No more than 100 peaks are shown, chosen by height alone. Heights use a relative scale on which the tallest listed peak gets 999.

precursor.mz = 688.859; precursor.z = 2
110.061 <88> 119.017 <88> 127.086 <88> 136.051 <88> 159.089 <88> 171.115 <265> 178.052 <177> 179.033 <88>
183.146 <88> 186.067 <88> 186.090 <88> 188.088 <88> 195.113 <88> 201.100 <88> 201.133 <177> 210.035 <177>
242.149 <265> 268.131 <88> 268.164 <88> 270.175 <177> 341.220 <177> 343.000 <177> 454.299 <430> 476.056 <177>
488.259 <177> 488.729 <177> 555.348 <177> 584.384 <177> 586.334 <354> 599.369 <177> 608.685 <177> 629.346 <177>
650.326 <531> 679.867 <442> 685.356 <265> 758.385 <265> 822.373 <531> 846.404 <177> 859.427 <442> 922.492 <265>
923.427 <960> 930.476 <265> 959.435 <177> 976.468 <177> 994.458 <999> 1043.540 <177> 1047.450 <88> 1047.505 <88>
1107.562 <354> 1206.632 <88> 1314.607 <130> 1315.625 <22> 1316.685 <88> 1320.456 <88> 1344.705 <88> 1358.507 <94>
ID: GLVIATGDATVM[Oxidation]GR [90%]
PTMs: oxidation on M12 | Chemical formula: C57H101N17O20S | Calculated mass: 1375.7130 Da | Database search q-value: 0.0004 | Protein match: Sodium/potassium-transporting ATPase subunit alpha (ATP1A4, A0A344X2S4) | Protein positions: 265-278 | Order not shown by the fragments: G1-L2, G7-D8, A9-R14
Fragment assignments: b2 = 171.115; b3 = 270.175; b5 = 454.299; y10-H2O++ = 488.729; b6 = 555.348; y6 = 650.326; prec-H2O++ = 679.867; y8 = 822.373; y9-CH4SO = 859.427; y9 = 923.427; y10-H2O = 976.468; y10 = 994.458; y11-CH4SO = 1043.540; y11 = 1107.562; y12 = 1206.632

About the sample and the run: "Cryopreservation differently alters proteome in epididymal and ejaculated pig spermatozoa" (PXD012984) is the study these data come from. Sample species: Sus scrofa domesticus. Cleaved with trypsin. Instrument | TripleTOF 5600.